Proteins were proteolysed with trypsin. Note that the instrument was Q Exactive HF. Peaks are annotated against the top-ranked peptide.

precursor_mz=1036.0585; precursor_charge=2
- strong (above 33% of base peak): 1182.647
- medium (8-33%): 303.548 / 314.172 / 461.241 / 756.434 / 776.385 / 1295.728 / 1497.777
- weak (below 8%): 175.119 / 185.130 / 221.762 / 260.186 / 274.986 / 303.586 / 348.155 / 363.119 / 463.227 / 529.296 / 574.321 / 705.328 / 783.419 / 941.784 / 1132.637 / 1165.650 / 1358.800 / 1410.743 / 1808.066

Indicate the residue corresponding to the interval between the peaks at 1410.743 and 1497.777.
A gap of 87.034 fits serine (S), residue mass 87.032.

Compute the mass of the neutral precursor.
The neutral mass is 2070.102 Da, from (m/z − 1.00728) × 2.

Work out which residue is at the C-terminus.
Arginine, written R.

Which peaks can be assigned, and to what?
[(175.119, "y1"), (756.434, "y7"), (1182.647, "y11"), (1295.728, "y12"), (1410.743, "y13"), (1497.777, "y14"), (185.130, "b2"), (314.172, "b3"), (461.241, "b4"), (574.321, "b5"), (776.385, "b7"), (348.155, "int. AQ(+0.98)F")]

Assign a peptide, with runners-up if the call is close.
#1 IAQ(+0.98)FLSDIPETVPLSAVNR | firm

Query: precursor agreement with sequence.
The error is +1.3 ppm, given a calculated m/z of 1036.0571.